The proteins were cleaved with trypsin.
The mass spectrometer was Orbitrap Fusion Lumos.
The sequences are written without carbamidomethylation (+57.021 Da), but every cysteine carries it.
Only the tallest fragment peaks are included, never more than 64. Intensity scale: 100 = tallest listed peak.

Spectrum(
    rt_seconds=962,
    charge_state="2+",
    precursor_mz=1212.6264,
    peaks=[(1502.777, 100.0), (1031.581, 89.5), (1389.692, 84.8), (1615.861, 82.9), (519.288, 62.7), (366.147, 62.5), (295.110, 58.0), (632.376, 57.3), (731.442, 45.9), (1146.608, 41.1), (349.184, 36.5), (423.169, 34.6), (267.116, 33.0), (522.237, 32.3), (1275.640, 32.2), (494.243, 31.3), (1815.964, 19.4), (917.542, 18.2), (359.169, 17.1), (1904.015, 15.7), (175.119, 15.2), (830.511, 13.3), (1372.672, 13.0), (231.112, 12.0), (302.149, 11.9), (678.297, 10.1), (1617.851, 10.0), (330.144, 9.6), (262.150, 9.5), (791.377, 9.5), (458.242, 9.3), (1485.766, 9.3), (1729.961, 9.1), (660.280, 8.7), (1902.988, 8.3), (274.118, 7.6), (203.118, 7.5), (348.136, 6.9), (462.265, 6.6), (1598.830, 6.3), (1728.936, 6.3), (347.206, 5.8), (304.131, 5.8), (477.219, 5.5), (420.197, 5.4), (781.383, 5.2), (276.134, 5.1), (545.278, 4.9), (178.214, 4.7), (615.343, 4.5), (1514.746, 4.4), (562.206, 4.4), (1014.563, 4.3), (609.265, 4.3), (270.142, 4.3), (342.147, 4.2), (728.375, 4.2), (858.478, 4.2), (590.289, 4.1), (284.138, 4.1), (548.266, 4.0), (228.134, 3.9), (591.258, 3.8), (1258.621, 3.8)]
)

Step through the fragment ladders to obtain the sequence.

The neutral mass of the precursor (m/z 1212.6264, 2+) is 2423.238 Da.

y ladder as read from the C-terminus, with water plus a proton (19.018) as the base:
y1 175.119: +156.101 = R
y2 262.150: +87.031 = S
y3 349.184: +87.034 = S
y4 462.265: +113.081 = L/I
y5 519.288: +57.023 = G
y6 632.376: +113.088 = L/I
y7 731.442: +99.066 = V
y8 830.511: +99.069 = V
y9 917.542: +87.031 = S
y10 1031.581: +114.039 = N
y11 1146.608: +115.027 = D
y12 1275.640: +129.032 = E
y13 1389.692: +114.052 = N
y14 1502.777: +113.085 = L/I
y15 1615.861: +113.084 = L/I
y16 1728.936: +113.075 = L/I
y17 1815.964: +87.028 = S
The last y ion falls 608.28 short of MH+, which corresponds to an unresolved gap

Starting from a proton (1.007), the b series reads from the N-terminus:
b2 295.110: +294.103 = a gap consistent with F + M(+15.99), or M + Y
b3 366.147: +71.037 = A
b4 423.169: +57.022 = G
b5 522.237: +99.068 = V
b6 609.265: +87.028 = S

These steps get as far as {294.103}AGVSSLLLNEDNSVVLGLSSR, leaving the gaps open. L = Leu or Ile.

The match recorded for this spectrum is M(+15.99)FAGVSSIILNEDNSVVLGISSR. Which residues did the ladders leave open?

M(+15.99)F accounts for the 294.103 gap (calc. 294.104).
The peptide's calculated mass is 2423.237 Da.

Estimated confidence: confident
Peak labels: 175.119 [y_1], 262.150 [y_2], 349.184 [y_3], 462.265 [y_4], 519.288 [y_5], 632.376 [y_6], 731.442 [y_7], 830.511 [y_8], 917.542 [y_9], 1031.581 [y_10], 1146.608 [y_11], 1275.640 [y_12], 1389.692 [y_13], 1502.777 [y_14], 1615.861 [y_15], 1728.936 [y_16], 1815.964 [y_17], 295.110 [b_2], 366.147 [b_3], 423.169 [b_4], 522.237 [b_5], 609.265 [b_6], 615.343 [y_6-NH3], 1014.563 [y_10-NH3], 1258.621 [y_12-NH3], 1372.672 [y_13-NH3], 1598.830 [y_15-NH3], 231.112 [b_2-CH4SO], 302.149 [b_3-CH4SO], 348.136 [b_3-H2O], 359.169 [b_4-CH4SO], 458.242 [b_5-CH4SO], 591.258 [b_6-H2O], 678.297 [b_7-H2O], 791.377 [b_8-H2O], 267.116 [a_2], 494.243 [a_5], 228.134 [int. LN], 276.134 [int. FAG]